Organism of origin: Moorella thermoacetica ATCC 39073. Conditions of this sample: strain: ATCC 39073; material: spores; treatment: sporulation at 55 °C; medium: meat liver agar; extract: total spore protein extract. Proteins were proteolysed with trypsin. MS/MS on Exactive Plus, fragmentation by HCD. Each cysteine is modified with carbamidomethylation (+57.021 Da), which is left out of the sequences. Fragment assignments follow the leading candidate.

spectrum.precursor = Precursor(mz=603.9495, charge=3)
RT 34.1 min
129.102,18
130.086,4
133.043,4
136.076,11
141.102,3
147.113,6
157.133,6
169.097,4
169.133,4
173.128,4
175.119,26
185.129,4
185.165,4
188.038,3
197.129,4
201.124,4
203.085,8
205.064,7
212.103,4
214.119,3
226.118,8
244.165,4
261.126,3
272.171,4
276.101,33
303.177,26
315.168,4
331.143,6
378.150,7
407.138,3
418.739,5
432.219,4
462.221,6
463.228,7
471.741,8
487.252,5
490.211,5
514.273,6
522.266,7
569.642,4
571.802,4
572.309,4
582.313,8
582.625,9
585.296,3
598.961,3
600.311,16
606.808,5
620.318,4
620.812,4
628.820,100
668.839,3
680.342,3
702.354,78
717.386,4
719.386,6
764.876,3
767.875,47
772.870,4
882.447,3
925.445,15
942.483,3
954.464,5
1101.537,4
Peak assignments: y1 175.119 | y2 303.177 | y3 432.219 | y8 942.483 | y8++ 471.741 | y9++ 522.266 | y10++ 571.802 | y11++ 600.311 | y12++ 628.820 | y13++ 702.354 | y14++ 767.875 | b3 276.101 | b4 407.138 | y8-NH3 925.445 | y8-NH3++ 463.228 | b3-CH4SO 212.103 | b5-CH4SO 490.211 | VT-CO internal 173.128 | VT internal 201.124 | GM(+15.99) internal 205.064 | GGV internal 214.119 | PGA internal 226.118 | GGVT internal 315.168 | y10++ iso1 572.309
Putative peptide: AGM(+15.99)MFGGVTPGAREEQR (high)
PTMs: oxidation on M3; Elemental formula: C74H120N24O25S2; Share of listed intensity explained: 67%; Neutral mass: 1808.827 Da; Order not shown by the fragments: A1-M3, P10-E14